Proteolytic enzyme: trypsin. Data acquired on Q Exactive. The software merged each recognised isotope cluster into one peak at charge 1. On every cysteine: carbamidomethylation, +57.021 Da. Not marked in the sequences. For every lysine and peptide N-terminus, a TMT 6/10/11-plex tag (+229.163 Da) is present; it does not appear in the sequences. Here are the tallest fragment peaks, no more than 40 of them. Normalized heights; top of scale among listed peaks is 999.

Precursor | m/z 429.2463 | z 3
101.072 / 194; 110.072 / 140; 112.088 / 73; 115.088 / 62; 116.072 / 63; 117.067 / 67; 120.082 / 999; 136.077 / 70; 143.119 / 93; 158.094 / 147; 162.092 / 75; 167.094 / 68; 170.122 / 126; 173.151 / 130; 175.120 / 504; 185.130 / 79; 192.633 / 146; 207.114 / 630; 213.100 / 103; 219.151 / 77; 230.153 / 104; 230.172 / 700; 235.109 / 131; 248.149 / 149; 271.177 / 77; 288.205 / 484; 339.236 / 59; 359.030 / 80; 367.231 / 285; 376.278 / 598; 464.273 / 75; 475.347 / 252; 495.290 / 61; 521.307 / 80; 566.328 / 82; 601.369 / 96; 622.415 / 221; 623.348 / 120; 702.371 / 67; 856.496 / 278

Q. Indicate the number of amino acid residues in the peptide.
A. A total of 9 residues.

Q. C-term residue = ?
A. Residue: arginine (R).

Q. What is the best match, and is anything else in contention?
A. HQAGIFDIR
Match confidence: 0.99

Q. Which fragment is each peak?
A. 175.12: y1, 288.21: y2, 367.23: b1, 495.29: b2, 248.15: b2++, 566.33: b3, 623.35: b4, 158.09: y1-NH3, 271.18: y2-NH3, 339.24: a1, 101.07: imm(Q), 110.07: imm(H), 112.09: imm(R-NH3), 120.08: imm(F), 230.17: cleaved tag

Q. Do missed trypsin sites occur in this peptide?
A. There are none.

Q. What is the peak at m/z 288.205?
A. The signal at m/z 288.205 is annotated y2: the last 2 residues (IR), charge 1+.